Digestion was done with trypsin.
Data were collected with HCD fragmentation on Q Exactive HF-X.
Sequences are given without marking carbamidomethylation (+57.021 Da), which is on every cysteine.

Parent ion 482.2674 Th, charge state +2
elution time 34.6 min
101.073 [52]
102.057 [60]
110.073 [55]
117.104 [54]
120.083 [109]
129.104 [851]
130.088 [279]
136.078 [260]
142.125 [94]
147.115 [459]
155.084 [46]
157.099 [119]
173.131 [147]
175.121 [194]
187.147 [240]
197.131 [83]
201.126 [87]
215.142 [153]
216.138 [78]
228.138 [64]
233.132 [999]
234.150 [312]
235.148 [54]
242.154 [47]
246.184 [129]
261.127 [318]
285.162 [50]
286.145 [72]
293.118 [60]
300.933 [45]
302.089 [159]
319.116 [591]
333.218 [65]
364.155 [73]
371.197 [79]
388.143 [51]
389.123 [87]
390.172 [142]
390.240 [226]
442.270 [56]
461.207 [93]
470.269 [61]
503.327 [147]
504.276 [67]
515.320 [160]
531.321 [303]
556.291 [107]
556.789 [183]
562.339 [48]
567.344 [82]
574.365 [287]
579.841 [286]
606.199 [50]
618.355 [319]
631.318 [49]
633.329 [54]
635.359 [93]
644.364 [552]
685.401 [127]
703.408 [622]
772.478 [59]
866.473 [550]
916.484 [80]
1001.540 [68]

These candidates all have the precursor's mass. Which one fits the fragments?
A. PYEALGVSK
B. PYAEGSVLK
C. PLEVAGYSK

Candidate A, PYEALGVSK.

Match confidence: 99%
Peak annotations: {"y1": 147.115, "y2": 234.150, "y3": 333.218, "y4": 390.240, "y5": 503.327, "y6": 574.365, "y7": 703.408, "y8": 866.473, "b2": 261.127, "b3": 390.172, "b4": 461.207, "b6": 631.318, "y1-H2O": 129.104, "y1-NH3": 130.088, "y2-H2O": 216.138, "y7-H2O": 685.401, "a2": 233.132, "internal GV": 157.099, "internal ALG": 242.154, "internal YE": 293.118, "internal YEA": 364.155, "internal EALG": 371.197, "imm(E)": 102.057, "imm(Y)": 136.078}